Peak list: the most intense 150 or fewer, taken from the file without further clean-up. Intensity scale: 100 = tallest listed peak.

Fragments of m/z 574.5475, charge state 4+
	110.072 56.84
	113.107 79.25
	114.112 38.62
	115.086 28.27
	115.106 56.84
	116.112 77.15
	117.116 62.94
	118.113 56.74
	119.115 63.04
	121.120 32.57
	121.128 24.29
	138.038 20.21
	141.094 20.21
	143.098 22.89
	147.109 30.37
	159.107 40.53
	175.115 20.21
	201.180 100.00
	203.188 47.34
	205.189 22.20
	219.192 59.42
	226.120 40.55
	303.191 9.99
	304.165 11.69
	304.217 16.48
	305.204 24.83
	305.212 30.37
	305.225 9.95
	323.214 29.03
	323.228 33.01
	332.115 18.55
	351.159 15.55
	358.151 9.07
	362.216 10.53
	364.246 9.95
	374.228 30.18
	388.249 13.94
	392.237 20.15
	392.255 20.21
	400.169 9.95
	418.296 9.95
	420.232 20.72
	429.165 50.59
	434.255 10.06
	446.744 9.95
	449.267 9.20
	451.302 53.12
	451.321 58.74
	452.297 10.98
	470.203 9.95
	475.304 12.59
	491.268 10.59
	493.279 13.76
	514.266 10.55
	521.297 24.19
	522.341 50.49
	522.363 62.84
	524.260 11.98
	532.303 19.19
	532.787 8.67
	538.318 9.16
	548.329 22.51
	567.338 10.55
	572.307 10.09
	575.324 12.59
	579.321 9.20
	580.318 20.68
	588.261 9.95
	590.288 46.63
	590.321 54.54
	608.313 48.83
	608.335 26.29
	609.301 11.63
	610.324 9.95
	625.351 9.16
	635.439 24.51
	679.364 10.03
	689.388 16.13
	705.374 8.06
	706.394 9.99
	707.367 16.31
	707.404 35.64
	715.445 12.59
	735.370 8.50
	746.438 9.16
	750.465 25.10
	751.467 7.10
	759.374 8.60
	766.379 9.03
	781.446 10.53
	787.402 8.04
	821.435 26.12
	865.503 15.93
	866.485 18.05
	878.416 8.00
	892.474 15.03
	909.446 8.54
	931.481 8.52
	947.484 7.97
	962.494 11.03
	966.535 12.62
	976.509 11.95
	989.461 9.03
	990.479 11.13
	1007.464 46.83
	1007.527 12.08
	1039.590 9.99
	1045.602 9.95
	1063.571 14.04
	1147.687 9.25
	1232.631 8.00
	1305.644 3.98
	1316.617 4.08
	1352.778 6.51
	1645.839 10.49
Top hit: [iTRAQ8plex]-SESVNADPQPTN[Deamidated]DLAK[iTRAQ8plex]
Confidence in the match: 0.99
Monoisotopic mass: 2294.1851 Da | Precursor error: -10.6 ppm | Bonds covered: 13 of 15
Identified fragments: [(113.11, "reporter"), (114.11, "reporter"), (115.11, "reporter"), (116.11, "reporter"), (117.12, "reporter"), (118.11, "reporter"), (119.12, "reporter"), (121.12, "reporter"), (305.21, "intact tag"), (364.25, "a1"), (392.24, "b1"), (429.17, "PTN[Deamidated]D internal"), (451.32, "y1"), (521.30, "b2"), (522.36, "y2"), (532.30, "y7 2+"), (580.32, "a3"), (590.32, "b3-H2O"), (608.31, "b3"), (635.44, "y3"), (689.39, "b4-H2O"), (707.40, "b4"), (750.47, "y4"), (751.47, "y4 M+1"), (821.44, "b5"), (865.50, "y5"), (892.47, "b6"), (966.54, "y6"), (990.48, "b7-NH3"), (1045.60, "y7-H2O"), (1232.63, "b9")]

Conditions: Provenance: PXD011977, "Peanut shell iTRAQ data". Organism(s): Arachis hypogaea. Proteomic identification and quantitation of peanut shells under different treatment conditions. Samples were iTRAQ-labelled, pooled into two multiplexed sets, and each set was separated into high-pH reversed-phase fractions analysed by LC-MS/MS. Experimental condition: run type: fraction series; material: shell; extract: high-pH reversed-phase peptide fraction; itraq channels: mixed treatment conditions. enzyme=trypsin. Mass spectrometer: TripleTOF 5600.